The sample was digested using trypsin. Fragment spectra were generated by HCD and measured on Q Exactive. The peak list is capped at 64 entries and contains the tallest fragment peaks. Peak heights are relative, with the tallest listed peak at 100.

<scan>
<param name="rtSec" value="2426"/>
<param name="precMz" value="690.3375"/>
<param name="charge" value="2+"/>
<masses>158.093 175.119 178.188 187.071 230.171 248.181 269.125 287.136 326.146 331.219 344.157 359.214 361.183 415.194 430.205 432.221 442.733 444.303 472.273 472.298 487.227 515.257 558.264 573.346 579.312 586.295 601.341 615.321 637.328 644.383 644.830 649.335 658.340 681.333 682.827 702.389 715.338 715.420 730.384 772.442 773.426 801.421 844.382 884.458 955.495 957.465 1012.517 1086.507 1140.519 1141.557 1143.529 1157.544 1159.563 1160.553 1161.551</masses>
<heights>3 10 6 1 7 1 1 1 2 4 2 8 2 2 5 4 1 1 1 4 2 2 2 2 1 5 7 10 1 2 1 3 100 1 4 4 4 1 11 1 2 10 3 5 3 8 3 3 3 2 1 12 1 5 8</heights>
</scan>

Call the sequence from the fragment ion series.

Taking the precursor at m/z 690.3375 with its charge of 2+, we get a neutral mass of 1378.660 Da.

y ladder as read from the C-terminus, with water plus a proton (19.018) as the base:
y1 175.119: +156.101 = R
y? 361.183: +186.064 = a mass that would fit W, or A + D, or E + G
y? 432.221: +71.038 = A
Delta mass, final y ion to intact peptide (MH+): 947.45 = unidentified residues

b ladder (N-terminus first), start = proton (1.007):
b1 359.214: +358.207 = E with the terminal +229.16
b2 472.298: +113.084 = L/I
b3 601.341: +129.043 = E
b4 730.384: +129.043 = E
b5 801.421: +71.037 = A

From b 801.421, y 432.221 and the neutral mass: 147.03 = M(+15.99)

Partial sequence: (tmt)-ELEEAM(ox)A{186.064}R. Mass does not tell L from I, so L stands for either.

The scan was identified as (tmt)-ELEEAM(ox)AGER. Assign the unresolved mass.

186.064: GE, 186.064 by calculation
Calculated mass 1378.660 Da; observed 1378.660 Da.

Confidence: confident, 99%
Explained peaks: 158.093 [y1-NH3]; 175.119 [y1]; 230.171 [intact tag]; 287.136 [y2-NH3]; 331.219 [a1]; 344.157 [y3-NH3]; 359.214 [b1]; 361.183 [y3]; 415.194 [y4-NH3]; 432.221 [y4]; 444.303 [a2]; 472.298 [b2]; 515.257 [y5-CH4SO]; 573.346 [a3]; 586.295 [y6-CH4SO]; 601.341 [b3]; 658.340 [p-CH4SO 2+]; 681.333 [p-H2O 2+]; 702.389 [a4]; 715.338 [y7-CH4SO]; 730.384 [b4]; 773.426 [a5]; 801.421 [b5]; 844.382 [y8-CH4SO]; 884.458 [b6-CH4SO]; 955.495 [b7-CH4SO]; 957.465 [y9-CH4SO]; 1012.517 [b8-CH4SO]; 1141.557 [b9-CH4SO]